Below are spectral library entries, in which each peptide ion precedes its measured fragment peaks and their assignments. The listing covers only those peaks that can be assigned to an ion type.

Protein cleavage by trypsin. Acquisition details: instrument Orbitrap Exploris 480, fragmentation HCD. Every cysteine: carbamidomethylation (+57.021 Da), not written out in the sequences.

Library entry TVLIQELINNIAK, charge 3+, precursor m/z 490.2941
- 101.071; 32 Q immonium
- 102.055; 48 E immonium
- 129.102; 54 y1-H2O
- 130.086; 24 y1-NH3
- 147.112; 47 y1
- 173.128; 100 a2
- 201.123; 70 b2
- 218.149; 23 y2
- 314.207; 43 b3
- 342.176; 23 internal-INN
- 427.287; 19 b4
- 445.276; 13 y4
- 484.275; 16 internal-LIQE
- 512.790; 11 y9-H2O(2+)
- 542.291; 13 y5-NH3
- 555.346; 11 b5
- 559.319; 79 y5
- 672.403; 91 y6
- 684.388; 24 b6
- 785.487; 28 y7
- 914.526; 23 y8
Estimated probability: 99%